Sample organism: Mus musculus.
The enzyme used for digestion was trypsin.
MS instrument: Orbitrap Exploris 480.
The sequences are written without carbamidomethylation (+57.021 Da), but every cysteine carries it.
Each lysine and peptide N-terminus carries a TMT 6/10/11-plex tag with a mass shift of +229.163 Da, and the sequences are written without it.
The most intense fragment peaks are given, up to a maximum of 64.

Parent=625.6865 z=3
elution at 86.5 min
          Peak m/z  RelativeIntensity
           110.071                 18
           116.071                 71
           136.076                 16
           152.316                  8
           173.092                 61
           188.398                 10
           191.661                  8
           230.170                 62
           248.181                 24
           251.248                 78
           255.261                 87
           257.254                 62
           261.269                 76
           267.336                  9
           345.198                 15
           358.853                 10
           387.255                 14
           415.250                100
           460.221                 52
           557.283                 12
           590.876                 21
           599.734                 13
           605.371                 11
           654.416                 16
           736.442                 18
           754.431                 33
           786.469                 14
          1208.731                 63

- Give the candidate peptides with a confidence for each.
  GQPLEPKVYTMGP (99%)

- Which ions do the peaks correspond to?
  116.071 y1
173.092 y2
415.250 b2
754.431 b5
1208.731 b7
654.416 b8++
786.469 b10++
387.255 a2
136.076 Y immonium
230.170 intact tag

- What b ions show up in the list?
  b2, b5, b7, b8 and b10.

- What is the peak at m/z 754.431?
  m/z 754.431 is labelled b5, which refers to the first 5 residues (GQPLE), charge 1+.

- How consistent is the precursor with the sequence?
  The theoretical value, m/z 625.6865, yields a relative error of 0.0 ppm.

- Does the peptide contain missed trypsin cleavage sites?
  1 (after K7).